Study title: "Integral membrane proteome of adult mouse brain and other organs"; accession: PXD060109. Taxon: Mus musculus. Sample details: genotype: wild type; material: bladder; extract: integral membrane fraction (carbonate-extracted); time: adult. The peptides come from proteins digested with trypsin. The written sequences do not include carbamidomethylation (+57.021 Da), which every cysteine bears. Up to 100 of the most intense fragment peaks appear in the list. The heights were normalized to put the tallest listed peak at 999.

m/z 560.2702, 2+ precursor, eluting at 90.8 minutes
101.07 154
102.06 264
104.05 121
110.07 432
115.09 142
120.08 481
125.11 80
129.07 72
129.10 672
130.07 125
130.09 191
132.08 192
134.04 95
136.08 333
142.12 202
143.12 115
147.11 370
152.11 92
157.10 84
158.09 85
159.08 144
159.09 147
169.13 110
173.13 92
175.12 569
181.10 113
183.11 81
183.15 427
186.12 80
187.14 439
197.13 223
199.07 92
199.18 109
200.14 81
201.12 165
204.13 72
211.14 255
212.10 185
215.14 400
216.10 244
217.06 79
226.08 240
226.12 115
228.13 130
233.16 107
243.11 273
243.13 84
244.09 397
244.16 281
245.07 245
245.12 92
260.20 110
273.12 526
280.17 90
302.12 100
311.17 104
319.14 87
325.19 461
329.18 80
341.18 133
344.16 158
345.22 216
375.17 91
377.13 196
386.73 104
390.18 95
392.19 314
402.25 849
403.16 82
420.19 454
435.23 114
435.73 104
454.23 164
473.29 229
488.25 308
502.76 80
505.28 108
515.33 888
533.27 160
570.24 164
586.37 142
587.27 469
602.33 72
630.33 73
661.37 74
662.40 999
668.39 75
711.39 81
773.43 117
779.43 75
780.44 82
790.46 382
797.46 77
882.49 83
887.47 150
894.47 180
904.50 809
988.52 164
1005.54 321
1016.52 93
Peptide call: TGNFIPINED (strong, 85%); alternatively something unlisted (very weak, 15%)
Formula: C49H74N12O18
Monoisotopic mass: 1118.5244 Da
Error: +1.3 ppm
Bond coverage: 7 of 9
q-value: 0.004
Protein's organism: Mus musculus
Neutral mass: 1118.526 Da
Cleavage: one end was not made by the enzyme
Peak annotations:
134.04	y1
377.13	y3
587.27	y5
159.08	b2
273.12	b3
420.19	b4
533.27	b5
630.33	b6
245.07	y2-H2O
570.24	y5-NH3
403.16	b4-NH3
245.12	a3
392.19	a4
505.28	a5
602.33	a6
102.06	immonium E
120.08	immonium F